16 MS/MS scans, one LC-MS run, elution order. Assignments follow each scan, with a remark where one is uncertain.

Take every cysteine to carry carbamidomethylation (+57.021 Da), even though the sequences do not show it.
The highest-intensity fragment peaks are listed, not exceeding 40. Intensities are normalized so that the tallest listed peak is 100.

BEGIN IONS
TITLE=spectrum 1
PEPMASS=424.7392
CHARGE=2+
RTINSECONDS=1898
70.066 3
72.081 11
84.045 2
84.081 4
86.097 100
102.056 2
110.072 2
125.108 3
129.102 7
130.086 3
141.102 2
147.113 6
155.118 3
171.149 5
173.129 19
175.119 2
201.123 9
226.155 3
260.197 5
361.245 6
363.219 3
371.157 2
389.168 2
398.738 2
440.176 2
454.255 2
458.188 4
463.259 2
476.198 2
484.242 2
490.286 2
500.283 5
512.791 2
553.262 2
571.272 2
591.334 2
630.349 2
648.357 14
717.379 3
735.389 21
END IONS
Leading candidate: LSGTETLK
ID confidence: 99%
Modified residues: none
Theoretical neutral mass: 847.4651 Da
Precursor mass error: -1.5 ppm
Explained intensity: 77%
From protein: Outer membrane protein transport protein (Ompp1/fadl/todx) (PBR_1255, D8DTK4)
Location: 405-412
Protein's organism: Segatella baroniae
Peak identities: 84.045 (Imm-E-H2O) | 84.081 (Imm-K-NH3) | 86.097 (Imm-L/I) | 102.056 (Imm-E) | 129.102 (y1-H2O) | 130.086 (y1-NH3) | 147.113 (y1) | 173.129 (a2) | 201.123 (b2) | 260.197 (y2) | 361.245 (y3) | 389.168 (internal GTET) | 490.286 (y4) | 571.272 (b6-H2O) | 591.334 (y5) | 630.349 (y6-H2O) | 648.357 (y6) | 717.379 (y7-H2O) | 735.389 (y7)

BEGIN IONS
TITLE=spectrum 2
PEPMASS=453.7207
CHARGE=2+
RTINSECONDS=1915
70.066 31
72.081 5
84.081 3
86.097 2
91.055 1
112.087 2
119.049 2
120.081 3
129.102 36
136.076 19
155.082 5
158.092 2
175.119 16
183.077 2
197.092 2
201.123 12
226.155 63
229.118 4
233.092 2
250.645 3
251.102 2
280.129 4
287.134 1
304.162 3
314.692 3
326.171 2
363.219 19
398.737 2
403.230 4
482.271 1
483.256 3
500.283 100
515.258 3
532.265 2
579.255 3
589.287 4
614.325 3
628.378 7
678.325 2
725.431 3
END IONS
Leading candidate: DIVAM[+15.9949]EGR
ID confidence: 85%
Modified residues: oxidation on M5
Theoretical neutral mass: 905.4277 Da
Precursor mass error: -0.9 ppm
Explained intensity: 14%
From protein: Purine nucleoside phosphorylase (PBR_0312, D8E086)
Location: 72-79
Protein's organism: Segatella baroniae
Peak identities: 72.081 (Imm-V) | 86.097 (Imm-L/I) | 112.087 (Imm-R-NH3) | 158.092 (y1-NH3) | 175.119 (y1) | 201.123 (a2) | 229.118 (b2) | 515.258 (y5-CH4SO) | 579.255 (y5) | 614.325 (y6-CH4SO) | 678.325 (y6)

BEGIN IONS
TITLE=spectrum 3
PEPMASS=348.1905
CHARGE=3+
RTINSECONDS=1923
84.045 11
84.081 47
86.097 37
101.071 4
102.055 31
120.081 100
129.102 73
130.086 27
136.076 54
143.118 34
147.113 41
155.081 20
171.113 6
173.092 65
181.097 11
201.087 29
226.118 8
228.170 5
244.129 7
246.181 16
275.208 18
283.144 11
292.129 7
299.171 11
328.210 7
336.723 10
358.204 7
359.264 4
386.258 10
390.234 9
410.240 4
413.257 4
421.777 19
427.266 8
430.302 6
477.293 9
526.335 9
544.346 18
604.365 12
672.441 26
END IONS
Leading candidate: FYQTIDKK
ID confidence: 99%
Modified residues: none
Theoretical neutral mass: 1041.5495 Da
Precursor mass error: +0.2 ppm
Explained intensity: 54%
From protein: Dipeptidyl-peptidase (PBR_0035, D8DXK2)
Location: 470-477
Protein's organism: Segatella baroniae
Peak identities: 84.045 (Imm-Q-NH3) | 84.081 (Imm-K-NH3) | 86.097 (Imm-L/I) | 101.071 (Imm-Q) | 120.081 (Imm-F) | 129.102 (y1-H2O) | 130.086 (y1-NH3) | 136.076 (Imm-Y) | 147.113 (y1) | 275.208 (y2) | 283.144 (a2) | 358.204 (y6-NH3 2+) | 390.234 (y3) | 604.365 (y5)
Probably co-isolated: AEAVKNALVK (3+), giving 201.087 (b2) | 246.181 (y2) | 359.264 (y3) | 430.302 (y4) | 544.346 (y5) | 672.441 (y6)

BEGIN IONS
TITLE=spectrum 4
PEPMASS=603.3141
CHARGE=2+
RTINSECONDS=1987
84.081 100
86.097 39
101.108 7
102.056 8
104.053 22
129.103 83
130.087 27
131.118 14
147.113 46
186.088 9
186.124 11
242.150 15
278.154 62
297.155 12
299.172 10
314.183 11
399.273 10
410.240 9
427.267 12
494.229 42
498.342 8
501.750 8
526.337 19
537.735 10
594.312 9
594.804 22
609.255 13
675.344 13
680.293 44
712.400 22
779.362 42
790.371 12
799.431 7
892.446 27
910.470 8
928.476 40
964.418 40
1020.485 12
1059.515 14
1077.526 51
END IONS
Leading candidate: KGQLVADSEMK
ID confidence: 99%
Modified residues: none
Theoretical neutral mass: 1204.6122 Da
Precursor mass error: +1.2 ppm
Explained intensity: 89%
From protein: Alpha-glucosidase (PBR_1636, D8DVM9)
Location: 620-630
Protein's organism: Segatella baroniae
Peak identities: 84.081 (Imm-K-NH3) | 86.097 (Imm-L/I) | 101.108 (a1) | 102.056 (Imm-E) | 104.053 (Imm-M) | 129.103 (y1-H2O) | 130.087 (y1-NH3) | 147.113 (y1) | 186.088 (internal GQ) | 186.124 (b2) | 242.150 (internal QL) | 278.154 (y2) | 297.155 (b3-NH3) | 299.172 (internal GQL) | 314.183 (b3) | 399.273 (a4) | 410.240 (b4-NH3) | 427.267 (b4) | 494.229 (y4) | 498.342 (a5) | 501.750 (y9-H2O 2+) | 526.337 (b5) | 594.312 (p-H2O 2+) | 594.804 (p-NH3 2+) | 609.255 (y5) | 680.293 (y6) | 712.400 (b7) | 779.362 (y7) | 799.431 (b8) | 892.446 (y8) | 910.470 (b9-H2O) | 928.476 (b9) | 1059.515 (b10) | 1077.526 (y10)

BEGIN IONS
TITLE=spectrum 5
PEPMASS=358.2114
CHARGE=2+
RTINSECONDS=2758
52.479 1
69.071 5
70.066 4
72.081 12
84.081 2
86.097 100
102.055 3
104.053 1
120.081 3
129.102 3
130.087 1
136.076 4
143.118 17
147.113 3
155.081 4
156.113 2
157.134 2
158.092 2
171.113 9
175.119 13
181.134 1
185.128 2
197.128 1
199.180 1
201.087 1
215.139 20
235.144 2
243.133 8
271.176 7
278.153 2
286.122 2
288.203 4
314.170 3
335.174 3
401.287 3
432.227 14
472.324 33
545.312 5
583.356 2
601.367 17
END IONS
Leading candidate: AVIPGMK
ID confidence: 99%
Modified residues: none
Theoretical neutral mass: 714.4098 Da
Precursor mass error: -2.2 ppm
Explained intensity: 57%
From protein: Gluconate 5-dehydrogenase (5-keto-D-gluconate 5-reductase) (PBR_2892, D8DT30)
Location: 130-136
Protein's organism: Segatella baroniae
Peak identities: 70.066 (Imm-P) | 72.081 (Imm-V) | 84.081 (Imm-K-NH3) | 86.097 (Imm-L/I) | 104.053 (Imm-M) | 129.102 (y1-H2O) | 130.087 (y1-NH3) | 143.118 (a2) | 147.113 (y1) | 155.081 (internal PG) | 171.113 (b2) | 278.153 (y2) | 286.122 (internal PGM) | 335.174 (y3) | 432.227 (y4) | 545.312 (y5)

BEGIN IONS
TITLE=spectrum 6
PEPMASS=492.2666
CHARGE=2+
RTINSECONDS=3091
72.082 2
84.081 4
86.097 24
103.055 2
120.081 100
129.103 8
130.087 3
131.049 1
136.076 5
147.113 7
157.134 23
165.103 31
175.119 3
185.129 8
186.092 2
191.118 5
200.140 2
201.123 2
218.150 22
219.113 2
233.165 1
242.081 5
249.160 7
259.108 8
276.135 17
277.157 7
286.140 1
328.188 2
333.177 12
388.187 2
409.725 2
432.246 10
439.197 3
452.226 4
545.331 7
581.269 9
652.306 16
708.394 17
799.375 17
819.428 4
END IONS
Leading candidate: FQYIVDAK
ID confidence: 90%
Modified residues: none
Theoretical neutral mass: 982.5124 Da
Precursor mass error: +6.4 ppm
Explained intensity: 68%
From protein: Redoxin family (PBR_0099, D8E0P9)
Location: 304-311
Protein's organism: Segatella baroniae
Peak identities: 72.082 (Imm-V) | 84.081 (Imm-K-NH3) | 86.097 (Imm-L/I) | 120.081 (Imm-F) | 129.103 (y1-H2O) | 130.087 (y1-NH3) | 136.076 (Imm-Y) | 147.113 (y1) | 200.140 (y2-H2O) | 201.123 (y2-NH3) | 218.150 (y2) | 249.160 (internal YI-CO) | 259.108 (b2-NH3) | 276.135 (b2) | 277.157 (internal YI) | 286.140 (internal VDA) | 328.188 (internal IVD) | 333.177 (y3) | 409.725 (y7-H2O 2+) | 432.246 (y4) | 439.197 (b3) | 545.331 (y5) | 708.394 (y6) | 819.428 (y7-NH3)
Probably co-isolated: ALFAENYR (2+), giving 175.119 (y1) | 185.129 (b2) | 452.226 (y3) | 581.269 (y4) | 652.306 (y5) | 799.375 (y6)

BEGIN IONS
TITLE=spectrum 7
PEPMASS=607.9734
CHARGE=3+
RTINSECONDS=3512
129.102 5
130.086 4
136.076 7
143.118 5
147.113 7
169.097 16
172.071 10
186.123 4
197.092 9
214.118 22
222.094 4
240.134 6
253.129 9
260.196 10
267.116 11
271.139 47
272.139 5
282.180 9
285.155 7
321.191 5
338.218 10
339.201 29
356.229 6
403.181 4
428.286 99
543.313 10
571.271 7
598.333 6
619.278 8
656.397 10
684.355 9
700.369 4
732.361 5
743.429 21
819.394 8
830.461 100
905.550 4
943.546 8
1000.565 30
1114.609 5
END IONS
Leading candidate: TGLIQNYNVSLSNGGER
ID confidence: 60%
Peak identities: 136.076 (Imm-Y) | 619.278 (y6) | 732.361 (y7) | 819.394 (y8)
Probably co-isolated: VNGISSLDPALK (2+), giving 147.113 (y1) | 214.118 (b2) | 260.196 (y2) | 271.139 (b3) | 428.286 (y4) | 543.313 (y5) | 656.397 (y6) | 743.429 (y7) | 830.461 (y8) | 943.546 (y9) | 1000.565 (y10) | 1114.609 (y11)

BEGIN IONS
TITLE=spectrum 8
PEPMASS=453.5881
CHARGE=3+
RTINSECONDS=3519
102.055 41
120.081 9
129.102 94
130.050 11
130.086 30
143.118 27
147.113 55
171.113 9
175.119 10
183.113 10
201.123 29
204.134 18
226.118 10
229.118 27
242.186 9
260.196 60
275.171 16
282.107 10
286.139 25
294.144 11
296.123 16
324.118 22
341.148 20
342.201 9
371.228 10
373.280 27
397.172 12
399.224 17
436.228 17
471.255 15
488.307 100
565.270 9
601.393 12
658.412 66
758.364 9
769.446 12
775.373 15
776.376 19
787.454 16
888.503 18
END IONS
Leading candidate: NDKITEGIDILK
ID confidence: 99%
Modified residues: none
Theoretical neutral mass: 1357.7453 Da
Precursor mass error: -2.1 ppm
Explained intensity: 78%
From protein: Prolyl oligopeptidase family protein (PBR_2222, D8DWZ4)
Location: 179-190
Protein's organism: Segatella baroniae
Peak identities: 102.055 (Imm-E) | 129.102 (y1-H2O) | 130.086 (y1-NH3) | 143.118 (internal GI-CO) | 147.113 (y1) | 171.113 (internal GI) | 201.123 (internal ID-CO) | 229.118 (internal ID) | 242.186 (y2-H2O) | 260.196 (y2) | 286.139 (internal GID) | 341.148 (b3-NH3) | 342.201 (internal IDI) | 373.280 (y3) | 399.224 (internal GIDI) | 436.228 (b8 2+) | 471.255 (b4) | 488.307 (y4) | 601.393 (y5) | 658.412 (y6) | 758.364 (b7) | 769.446 (y7-H2O) | 787.454 (y7) | 888.503 (y8)

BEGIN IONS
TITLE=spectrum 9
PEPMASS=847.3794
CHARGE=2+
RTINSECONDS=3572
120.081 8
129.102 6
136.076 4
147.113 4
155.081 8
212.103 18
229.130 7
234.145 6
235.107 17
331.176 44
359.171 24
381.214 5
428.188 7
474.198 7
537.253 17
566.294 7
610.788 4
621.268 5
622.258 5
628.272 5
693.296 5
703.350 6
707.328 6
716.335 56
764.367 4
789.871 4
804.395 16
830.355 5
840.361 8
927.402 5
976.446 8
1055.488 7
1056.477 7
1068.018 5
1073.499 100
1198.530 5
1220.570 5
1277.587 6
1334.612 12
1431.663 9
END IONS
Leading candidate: DFPGGFPGDTHNAFSK
ID confidence: 99%
Modified residues: none
Theoretical neutral mass: 1692.7532 Da
Precursor mass error: -5.3 ppm
Explained intensity: 79%
From protein: Putative glycosyl hydrolase, family 13 (PBR_0338, D8DXY9)
Location: 513-528
Protein's organism: Segatella baroniae
Peak identities: 120.081 (Imm-F) | 129.102 (y1-H2O) | 147.113 (y1) | 155.081 (internal PG) | 212.103 (internal PGG) | 234.145 (y2) | 235.107 (a2) | 359.171 (internal FPGG) | 381.214 (y3) | 474.198 (b5) | 537.253 (y10 2+) | 566.294 (y5) | 610.788 (y11 2+) | 621.268 (b6) | 622.258 (internal PGDTHN) | 703.350 (y6) | 707.328 (y14-H2O 2+) | 716.335 (y14 2+) | 789.871 (y15 2+) | 804.395 (y7) | 976.446 (y9) | 1055.488 (y10-H2O) | 1056.477 (y10-NH3) | 1073.499 (y10) | 1220.570 (y11) | 1277.587 (y12) | 1334.612 (y13) | 1431.663 (y14)

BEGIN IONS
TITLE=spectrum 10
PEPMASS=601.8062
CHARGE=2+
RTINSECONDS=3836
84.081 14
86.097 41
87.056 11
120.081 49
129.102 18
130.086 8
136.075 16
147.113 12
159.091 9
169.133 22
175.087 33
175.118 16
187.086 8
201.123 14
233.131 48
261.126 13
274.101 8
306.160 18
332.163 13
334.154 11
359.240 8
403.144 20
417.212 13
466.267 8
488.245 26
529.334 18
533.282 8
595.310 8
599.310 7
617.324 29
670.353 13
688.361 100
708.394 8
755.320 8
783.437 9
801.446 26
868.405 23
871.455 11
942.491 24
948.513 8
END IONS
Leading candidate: M[+15.9949]IAYLETFAK
ID confidence: 90%
Modified residues: oxidation on M1
Theoretical neutral mass: 1201.6053 Da
Precursor mass error: -6.2 ppm
Explained intensity: 40%
From protein: Cytosol non-specific dipeptidase (PBR_1048, D8DSW7)
Location: 31-40
Protein's organism: Segatella baroniae
Peak identities: 84.081 (Imm-K-NH3) | 86.097 (Imm-L/I) | 120.081 (Imm-F) | 129.102 (y1-H2O) | 130.086 (y1-NH3) | 136.075 (Imm-Y) | 147.113 (y1) | 201.123 (y2-NH3) | 233.131 (a2) | 261.126 (b2) | 332.163 (b3) | 466.267 (y4) | 595.310 (y5) | 708.394 (y6) | 871.455 (y7) | 942.491 (y8)

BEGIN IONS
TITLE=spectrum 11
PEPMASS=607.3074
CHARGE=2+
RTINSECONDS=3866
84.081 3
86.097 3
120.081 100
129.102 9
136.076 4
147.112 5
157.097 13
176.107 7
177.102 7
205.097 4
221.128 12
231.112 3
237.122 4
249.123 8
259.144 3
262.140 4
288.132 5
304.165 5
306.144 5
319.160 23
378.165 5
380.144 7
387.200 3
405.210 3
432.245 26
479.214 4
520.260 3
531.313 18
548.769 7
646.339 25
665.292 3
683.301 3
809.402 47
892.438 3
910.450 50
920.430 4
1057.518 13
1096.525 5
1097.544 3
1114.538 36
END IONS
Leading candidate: VGFTYDVLGDK
ID confidence: 99%
Modified residues: none
Theoretical neutral mass: 1212.6027 Da
Precursor mass error: -2.0 ppm
Explained intensity: 96%
From protein: OmpA-related protein (PBR_2166, D8DWT8)
Location: 630-640
Protein's organism: Segatella baroniae
Peak identities: 84.081 (Imm-K-NH3) | 86.097 (Imm-L/I) | 120.081 (Imm-F) | 129.102 (a2) | 136.076 (Imm-Y) | 147.112 (y1) | 157.097 (b2) | 177.102 (internal GF-CO) | 205.097 (internal GF) | 221.128 (internal FT-CO) | 231.112 (internal FT-H2O) | 249.123 (internal FT) | 262.140 (y2) | 288.132 (internal GFT-H2O) | 304.165 (b3) | 306.144 (internal GFT) | 319.160 (y3) | 378.165 (internal YDV) | 380.144 (internal TYD) | 387.200 (b4-H2O) | 405.210 (b4) | 432.245 (y4) | 479.214 (internal TYDV) | 520.260 (y9-H2O 2+) | 531.313 (y5) | 548.769 (y10-H2O 2+) | 646.339 (y6) | 665.292 (b6-H2O) | 683.301 (b6) | 809.402 (y7) | 892.438 (y8-H2O) | 910.450 (y8) | 1057.518 (y9) | 1096.525 (y10-H2O) | 1114.538 (y10)

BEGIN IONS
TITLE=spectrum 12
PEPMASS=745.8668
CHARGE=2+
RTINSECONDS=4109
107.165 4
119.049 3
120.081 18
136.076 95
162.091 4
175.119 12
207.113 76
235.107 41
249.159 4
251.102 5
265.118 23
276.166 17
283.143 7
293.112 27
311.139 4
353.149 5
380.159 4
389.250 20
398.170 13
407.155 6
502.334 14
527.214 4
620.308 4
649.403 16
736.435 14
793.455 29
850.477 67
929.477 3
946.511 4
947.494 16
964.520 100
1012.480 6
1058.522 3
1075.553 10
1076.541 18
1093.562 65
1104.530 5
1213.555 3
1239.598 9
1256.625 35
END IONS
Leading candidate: SFYENGGSFLLTR
ID confidence: 99%
Modified residues: none
Theoretical neutral mass: 1489.7201 Da
Precursor mass error: -0.7 ppm
Explained intensity: 94%
From protein: DUF4960 domain-containing protein (PBR_2402, D8DUK9)
Location: 252-264
Protein's organism: Segatella baroniae
Peak identities: 120.081 (Imm-F) | 136.076 (Imm-Y) | 175.119 (y1) | 207.113 (a2) | 235.107 (b2) | 265.118 (internal YE-CO) | 276.166 (y2) | 283.143 (internal FY-CO) | 293.112 (internal YE) | 311.139 (internal FY) | 380.159 (b3-H2O) | 389.250 (y3) | 398.170 (b3) | 407.155 (internal YEN) | 502.334 (y4) | 527.214 (b4) | 620.308 (y11-NH3 2+) | 649.403 (y5) | 736.435 (y6) | 793.455 (y7) | 850.477 (y8) | 946.511 (y9-H2O) | 947.494 (y9-NH3) | 964.520 (y9) | 1075.553 (y10-H2O) | 1076.541 (y10-NH3) | 1093.562 (y10) | 1239.598 (y11-NH3) | 1256.625 (y11)

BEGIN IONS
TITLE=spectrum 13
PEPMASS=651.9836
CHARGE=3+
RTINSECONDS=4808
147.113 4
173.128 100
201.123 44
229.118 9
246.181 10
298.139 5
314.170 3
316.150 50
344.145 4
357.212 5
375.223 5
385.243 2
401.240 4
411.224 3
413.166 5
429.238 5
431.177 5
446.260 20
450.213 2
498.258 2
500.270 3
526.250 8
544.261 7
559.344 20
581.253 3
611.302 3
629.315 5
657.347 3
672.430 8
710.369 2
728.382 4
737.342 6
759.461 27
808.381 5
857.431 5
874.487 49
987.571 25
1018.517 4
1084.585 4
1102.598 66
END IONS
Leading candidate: VMDTSMGLTPLAGVMMGSR
ID confidence: 85%
Modified residues: none
Theoretical neutral mass: 1952.9192 Da
Precursor mass error: +5.0 ppm
Explained intensity: 4%
From protein: Acetate kinase (ackA, D8DU70)
Location: 223-241
Protein's organism: Segatella baroniae
Peak identities: 450.213 (y4) | 581.253 (y5) | 737.342 (y7) | 808.381 (y8) | 1018.517 (y10)
Probably co-isolated: SLDLDSIIAEVK (2+), giving 147.113 (y1) | 201.123 (b2) | 246.181 (y2) | 316.150 (b3) | 375.223 (y3) | 429.238 (b4) | 446.260 (y4) | 544.261 (b5) | 559.344 (y5) | 672.430 (y6) | 759.461 (y7) | 874.487 (y8) | 987.571 (y9) | 1102.598 (y10)

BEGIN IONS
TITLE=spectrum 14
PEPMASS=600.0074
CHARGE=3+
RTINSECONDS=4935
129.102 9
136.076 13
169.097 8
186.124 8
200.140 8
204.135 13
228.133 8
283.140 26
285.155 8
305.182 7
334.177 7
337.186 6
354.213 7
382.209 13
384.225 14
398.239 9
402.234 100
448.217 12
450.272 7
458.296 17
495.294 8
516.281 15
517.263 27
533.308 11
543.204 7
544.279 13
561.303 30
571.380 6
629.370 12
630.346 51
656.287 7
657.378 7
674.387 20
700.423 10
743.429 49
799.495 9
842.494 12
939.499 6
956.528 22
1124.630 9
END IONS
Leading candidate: YGLNIIPANVLIDPTGK
ID confidence: 99%
Modified residues: none
Theoretical neutral mass: 1797.0036 Da
Precursor mass error: -1.8 ppm
Explained intensity: 83%
From protein: Thioredoxin family protein (PBR_1467, D8DTI3)
Location: 319-335
Protein's organism: Segatella baroniae
Peak identities: 129.102 (y1-H2O) | 136.076 (Imm-Y) | 169.097 (internal PA) | 186.124 (y2-H2O) | 200.140 (internal LN-CO) | 204.135 (y2) | 228.133 (internal LN) | 283.140 (internal PAN) | 285.155 (internal GLN) | 305.182 (y3) | 334.177 (b3) | 382.209 (internal PANV) | 384.225 (y4-H2O) | 398.239 (internal GLNI) | 402.234 (y4) | 448.217 (b4) | 495.294 (internal PANVL) | 517.263 (y5) | 533.308 (a5) | 544.279 (b5-NH3) | 561.303 (b5) | 630.346 (y6) | 674.387 (b6) | 743.429 (y7) | 842.494 (y8) | 939.499 (b9-NH3) | 956.528 (b9) | 1124.630 (y11)

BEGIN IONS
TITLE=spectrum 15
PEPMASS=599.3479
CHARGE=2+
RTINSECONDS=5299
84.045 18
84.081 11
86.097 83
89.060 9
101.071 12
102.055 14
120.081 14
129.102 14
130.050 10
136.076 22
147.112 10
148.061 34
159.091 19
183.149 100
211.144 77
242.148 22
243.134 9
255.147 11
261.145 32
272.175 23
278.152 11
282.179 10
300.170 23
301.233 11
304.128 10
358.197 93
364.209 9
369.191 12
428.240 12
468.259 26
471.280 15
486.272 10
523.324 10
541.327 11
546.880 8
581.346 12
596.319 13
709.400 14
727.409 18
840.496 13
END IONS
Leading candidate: WLSVIQIPIE
ID confidence: 99%
Modified residues: none
Theoretical neutral mass: 1196.6805 Da
Precursor mass error: +0.6 ppm
Explained intensity: 78%
From protein: Transcriptional regulator, MerR family (PBR_1702, D8DV86)
Location: 265-274
Protein's organism: Segatella baroniae
Peak identities: 84.045 (Imm-E-H2O) | 86.097 (Imm-L/I) | 101.071 (Imm-Q) | 102.055 (Imm-E) | 130.050 (y1-H2O) | 148.061 (y1) | 159.091 (Imm-W) | 183.149 (internal IP-CO) | 211.144 (internal IP) | 242.148 (internal IQ) | 243.134 (y2-H2O) | 261.145 (y2) | 272.175 (a2) | 300.170 (b2) | 358.197 (y3) | 369.191 (b3-H2O) | 468.259 (b4-H2O) | 471.280 (y4) | 486.272 (b4) | 581.346 (b5-H2O) | 709.400 (b6-H2O) | 727.409 (b6) | 840.496 (b7)

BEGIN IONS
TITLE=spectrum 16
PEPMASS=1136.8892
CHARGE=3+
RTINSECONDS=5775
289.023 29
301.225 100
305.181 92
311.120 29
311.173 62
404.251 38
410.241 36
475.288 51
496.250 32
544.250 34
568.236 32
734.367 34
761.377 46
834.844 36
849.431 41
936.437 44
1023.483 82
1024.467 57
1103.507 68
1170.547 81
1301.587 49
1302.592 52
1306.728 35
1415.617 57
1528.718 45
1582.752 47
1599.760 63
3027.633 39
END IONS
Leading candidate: NPVSYTVNNNPSPVVNIALNMFSSDMQAVTGK
ID confidence: 90%
Modified residues: none
Theoretical neutral mass: 3407.6490 Da
Precursor mass error: -0.9 ppm
Explained intensity: 67%
From protein: Gylcosyl hydrolase 115 C-terminal domain-containing protein (PBR_1604, D8DVJ8)
Location: 31-62
Protein's organism: Segatella baroniae
Peak identities: 305.181 (y3) | 311.173 (b3) | 404.251 (y4) | 410.241 (internal PVVN) | 475.288 (y5) | 544.250 (b5-NH3) | 761.377 (b7) | 936.437 (y9) | 1023.483 (y10) | 1103.507 (b10) | 1170.547 (y11) | 1301.587 (y12) | 1302.592 (y12 13C) | 1415.617 (y13) | 1528.718 (y14) | 1582.752 (y15-NH3) | 1599.760 (y15)

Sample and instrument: In terms of species, the sample is from Segatella baroniae B14. The sample: strain: B14; material: cells; medium: M2-B. The digesting enzyme was trypsin. Instrument = Q Exactive HF; fragmentation = HCD.